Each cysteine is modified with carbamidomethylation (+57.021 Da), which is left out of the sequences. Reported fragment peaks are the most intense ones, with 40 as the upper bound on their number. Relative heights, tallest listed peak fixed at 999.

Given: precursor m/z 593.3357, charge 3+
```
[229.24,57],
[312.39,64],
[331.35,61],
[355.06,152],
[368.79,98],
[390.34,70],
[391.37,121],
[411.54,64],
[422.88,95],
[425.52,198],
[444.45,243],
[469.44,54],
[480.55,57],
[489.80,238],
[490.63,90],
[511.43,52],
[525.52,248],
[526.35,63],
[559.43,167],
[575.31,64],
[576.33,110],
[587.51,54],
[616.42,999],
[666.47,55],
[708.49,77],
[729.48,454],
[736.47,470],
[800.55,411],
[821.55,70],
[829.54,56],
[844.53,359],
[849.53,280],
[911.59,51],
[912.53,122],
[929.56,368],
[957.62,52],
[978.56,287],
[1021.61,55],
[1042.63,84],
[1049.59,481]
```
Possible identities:
* SRPQGPLLEALGDLGVR, 0.99
Chemical formula: C77H132N24O24 | Calculated mass: 1776.9846 Da | Precursor mass error: +0.4 ppm | Intensity explained: 78% | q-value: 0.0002 | Order not shown by the fragments: S1-Q4, G15-R17
Interpreted peaks:
312.39	b6++
331.35	y3
368.79	b7++
425.52	b8++
444.45	y4
469.44	b4
489.80	b9++
525.52	b10++
526.35	b5
559.43	y5
587.51	prec-H2O+++
616.42	y6
708.49	a7
729.48	y7
736.47	b7
800.55	y8
849.53	b8
911.59	y9-H2O
912.53	y9-NH3
929.56	y9
978.56	b9
1042.63	y10
1049.59	b10

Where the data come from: Sample conditions: run type: fraction series; organism: Candidatus Nanohaloarchaeum antarcticus with Halorubrum lacusprofundi (enrichment co-culture); material: cells (whole cell protein extract); extract: SDS-PAGE gel slice, in-gel trypsin digest; fraction: gel slice 52-95 kDa. The peptides result from digestion with trypsin. Spectrometer: Orbitrap Fusion Lumos. Fragments were measured at unit resolution, so match them within 0.5 m/z.